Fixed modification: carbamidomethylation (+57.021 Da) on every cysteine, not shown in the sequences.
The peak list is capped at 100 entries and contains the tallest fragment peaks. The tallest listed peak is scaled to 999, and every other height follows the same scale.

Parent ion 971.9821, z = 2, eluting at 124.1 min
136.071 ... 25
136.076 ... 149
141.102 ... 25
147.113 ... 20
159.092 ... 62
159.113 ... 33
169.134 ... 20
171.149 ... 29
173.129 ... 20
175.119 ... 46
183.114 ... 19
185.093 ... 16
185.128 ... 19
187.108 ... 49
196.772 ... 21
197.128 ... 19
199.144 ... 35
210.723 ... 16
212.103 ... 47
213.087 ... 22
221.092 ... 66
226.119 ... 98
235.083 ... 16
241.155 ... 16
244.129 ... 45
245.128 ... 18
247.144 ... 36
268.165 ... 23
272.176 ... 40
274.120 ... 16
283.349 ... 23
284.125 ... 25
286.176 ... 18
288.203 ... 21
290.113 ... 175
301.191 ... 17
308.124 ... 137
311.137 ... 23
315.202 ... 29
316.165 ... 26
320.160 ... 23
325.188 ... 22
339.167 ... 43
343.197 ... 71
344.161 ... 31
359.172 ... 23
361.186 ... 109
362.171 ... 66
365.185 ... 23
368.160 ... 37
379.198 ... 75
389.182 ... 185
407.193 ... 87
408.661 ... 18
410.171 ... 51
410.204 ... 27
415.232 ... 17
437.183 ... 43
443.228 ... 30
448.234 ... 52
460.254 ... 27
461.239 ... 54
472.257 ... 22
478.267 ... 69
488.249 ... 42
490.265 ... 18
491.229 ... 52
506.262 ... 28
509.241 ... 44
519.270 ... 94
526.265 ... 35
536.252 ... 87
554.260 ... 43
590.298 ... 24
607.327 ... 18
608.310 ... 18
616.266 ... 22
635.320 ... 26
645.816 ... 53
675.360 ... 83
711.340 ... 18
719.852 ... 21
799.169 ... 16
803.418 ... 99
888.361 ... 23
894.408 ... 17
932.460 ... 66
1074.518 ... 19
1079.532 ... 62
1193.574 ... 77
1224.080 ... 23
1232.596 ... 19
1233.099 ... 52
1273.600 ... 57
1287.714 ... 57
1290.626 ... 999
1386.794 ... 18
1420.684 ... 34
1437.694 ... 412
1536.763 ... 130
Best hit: YGSVVFPNFEQGVACLR
Reliability: 99%
PTMs: only the fixed ones
Chemical formula: C88H131N23O25S
Calculated monoisotopic mass: 1941.9407 Da
Error: +4.6 ppm
From protein: Alkylglycerone-phosphate synthase (agps, A0A8P4K9Y8)
Organism: Dicentrarchus labrax
Residues whose order the peaks leave open: Y1-G2, G12-V13
Peak labels: y1 at 175.119; y2 at 288.203; y3 at 448.234; y4 at 519.270; y6 at 675.360; y7 at 803.418; y8 at 932.460; y9 at 1079.532; y10 at 1193.574; y11 at 1290.626; y11++ at 645.816; y12 at 1437.694; y13 at 1536.763; b2 at 221.092; b3 at 308.124; b4 at 407.193; b5 at 506.262; y11-NH3 at 1273.600; b3-H2O at 290.113; b4-H2O at 389.182; b5-H2O at 488.249; b6-H2O at 635.320; a4 at 379.198; a5 at 478.267; internal-SV-CO at 159.113; internal-VV-CO at 171.149; internal-SV at 187.108; internal-VV at 199.144; internal-PN at 212.103; internal-GSV-H2O at 226.119; internal-GSV at 244.129; internal-FP at 245.128; internal-VF at 247.144; internal-SVV-H2O at 268.165; internal-CL at 274.120; internal-SVV at 286.176; internal-GSVV at 343.197; internal-FPN at 359.172; Imm-Y at 136.076

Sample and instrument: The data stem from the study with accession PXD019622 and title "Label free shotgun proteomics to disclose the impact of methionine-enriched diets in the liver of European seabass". Material from Dicentrarchus labrax was analysed. Experimental condition: material: liver; time: 85 days of feeding. The proteins underwent trypsin digestion. The experiment used Q Exactive as its mass spectrometer.